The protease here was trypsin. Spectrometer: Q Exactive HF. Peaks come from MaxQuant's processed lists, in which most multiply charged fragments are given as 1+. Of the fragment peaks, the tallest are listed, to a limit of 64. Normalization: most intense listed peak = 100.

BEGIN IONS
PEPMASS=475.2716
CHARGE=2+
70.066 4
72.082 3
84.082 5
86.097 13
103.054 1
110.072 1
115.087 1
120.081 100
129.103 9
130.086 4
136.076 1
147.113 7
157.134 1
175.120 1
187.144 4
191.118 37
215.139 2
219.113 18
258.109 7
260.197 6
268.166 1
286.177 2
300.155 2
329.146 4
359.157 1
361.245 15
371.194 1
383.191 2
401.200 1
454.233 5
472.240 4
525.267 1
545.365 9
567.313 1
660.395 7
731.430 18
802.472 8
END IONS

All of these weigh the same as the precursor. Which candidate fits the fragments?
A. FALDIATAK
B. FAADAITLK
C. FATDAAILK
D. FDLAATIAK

Option B, FAADAITLK. Per candidate, the matched b and y ions number 4 for A, 8 for B, 5 for C and 2 for D.

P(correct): 99%
Fragment ions: 147.113 -> y1; 260.197 -> y2; 361.245 -> y3; 545.365 -> y5; 660.395 -> y6; 731.430 -> y7; 802.472 -> y8; 219.113 -> b2; 129.103 -> y1-H2O; 130.086 -> y1-NH3; 191.118 -> a2; 187.144 -> int IT-CO; 215.139 -> int IT; 258.109 -> int AAD; 268.166 -> int AIT-H2O; 286.177 -> int AIT; 300.155 -> int DAI; 329.146 -> int AADA; 371.194 -> int ADAI; 84.082 -> imm(K-NH3); 86.097 -> imm(L/I); 120.081 -> imm(F)